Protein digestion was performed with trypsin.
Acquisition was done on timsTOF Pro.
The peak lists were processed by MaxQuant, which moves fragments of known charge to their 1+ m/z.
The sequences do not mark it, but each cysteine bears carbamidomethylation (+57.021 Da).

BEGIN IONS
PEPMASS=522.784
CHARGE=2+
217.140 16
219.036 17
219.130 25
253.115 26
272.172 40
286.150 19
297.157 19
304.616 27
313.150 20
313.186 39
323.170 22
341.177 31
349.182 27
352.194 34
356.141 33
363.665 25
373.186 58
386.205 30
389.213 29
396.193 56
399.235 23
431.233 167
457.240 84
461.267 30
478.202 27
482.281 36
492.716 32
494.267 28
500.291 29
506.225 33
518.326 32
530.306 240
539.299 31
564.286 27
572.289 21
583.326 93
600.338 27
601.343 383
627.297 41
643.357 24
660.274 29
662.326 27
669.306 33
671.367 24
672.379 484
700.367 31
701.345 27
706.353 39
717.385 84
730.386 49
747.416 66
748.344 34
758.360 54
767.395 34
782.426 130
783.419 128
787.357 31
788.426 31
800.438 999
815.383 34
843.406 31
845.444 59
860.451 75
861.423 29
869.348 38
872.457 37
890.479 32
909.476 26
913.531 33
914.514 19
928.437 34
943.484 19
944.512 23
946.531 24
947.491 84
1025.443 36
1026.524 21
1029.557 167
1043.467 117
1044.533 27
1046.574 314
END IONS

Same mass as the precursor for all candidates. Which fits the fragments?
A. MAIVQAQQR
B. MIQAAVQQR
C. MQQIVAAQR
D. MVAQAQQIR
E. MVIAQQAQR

Best fit: B
b and y ions with a match: 2 for A, 7 for B, 2 for C, 1 for D and 2 for E.

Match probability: 99%
Interpreted peaks: 431.233 = y3 | 530.306 = y4 | 601.343 = y5 | 672.379 = y6 | 800.438 = y7 | 913.531 = y8 | 373.186 = b3 | 286.150 = y2-NH3 | 783.419 = y7-NH3 | 217.140 = a2 | 313.186 = int(IQA)